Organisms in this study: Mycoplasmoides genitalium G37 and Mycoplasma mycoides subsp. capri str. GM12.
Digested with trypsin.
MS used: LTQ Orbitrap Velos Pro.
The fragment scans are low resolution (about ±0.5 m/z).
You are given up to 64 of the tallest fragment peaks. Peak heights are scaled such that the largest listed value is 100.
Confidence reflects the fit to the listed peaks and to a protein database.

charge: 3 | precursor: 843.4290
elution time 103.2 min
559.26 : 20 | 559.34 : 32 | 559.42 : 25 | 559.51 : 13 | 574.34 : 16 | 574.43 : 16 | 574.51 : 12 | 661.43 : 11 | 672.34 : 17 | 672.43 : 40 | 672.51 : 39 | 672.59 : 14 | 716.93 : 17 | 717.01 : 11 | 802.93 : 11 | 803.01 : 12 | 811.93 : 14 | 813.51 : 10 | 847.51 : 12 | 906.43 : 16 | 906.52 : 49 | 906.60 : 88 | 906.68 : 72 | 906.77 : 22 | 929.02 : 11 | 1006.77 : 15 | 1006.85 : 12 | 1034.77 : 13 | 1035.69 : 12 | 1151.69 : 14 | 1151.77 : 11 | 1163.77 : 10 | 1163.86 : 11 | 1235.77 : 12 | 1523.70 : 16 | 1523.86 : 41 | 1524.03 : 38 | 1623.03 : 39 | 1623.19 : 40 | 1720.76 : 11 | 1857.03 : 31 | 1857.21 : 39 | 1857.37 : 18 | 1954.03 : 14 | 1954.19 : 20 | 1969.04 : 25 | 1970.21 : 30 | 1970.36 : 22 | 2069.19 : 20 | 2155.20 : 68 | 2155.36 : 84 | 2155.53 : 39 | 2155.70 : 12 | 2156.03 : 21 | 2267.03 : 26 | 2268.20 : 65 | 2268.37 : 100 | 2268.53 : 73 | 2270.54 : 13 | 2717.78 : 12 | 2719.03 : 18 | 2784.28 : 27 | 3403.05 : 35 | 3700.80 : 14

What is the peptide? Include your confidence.
LLSFLSSTGQEAC(+57.02)EVAYINALNK
Certainty: 0.99

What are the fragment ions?
2268.37: b(21); 2155.36: b(20); 1523.86: b(14); 672.43: y(6); 1623.03: y(14) or b(15); 1857.21: b(17); 559.34: y(5); 1970.36: b(18); 574.43: b(5); 906.43: b(9) or y(8); 1006.77: a(10); 811.93: y(14)²⁺ or b(15)²⁺; 1151.69: y(21)²⁺; 1034.77: b(10) or y(19)²⁺; 847.51: b(16)²⁺; 1163.86: b(11); 929.02: b(17)²⁺; 802.93: b(15)-H2O²⁺ or y(14)-H2O²⁺; 661.43: b(6)

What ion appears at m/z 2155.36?
At m/z 2155.36 the ion is b(20), which denotes the first 20 residues (LLSFLSSTGQEACEVAYINA), charge 1+.

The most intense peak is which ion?
m/z 2268.37 corresponds to b(21), i.e. the first 21 residues (LLSFLSSTGQEACEVAYINAL), charge 1+.

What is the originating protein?
Pyruvate dehydrogenase E1 component subunit alpha (pdhA, A0AAE2EIG2, Mycoplasma mycoides), residues 64 to 86.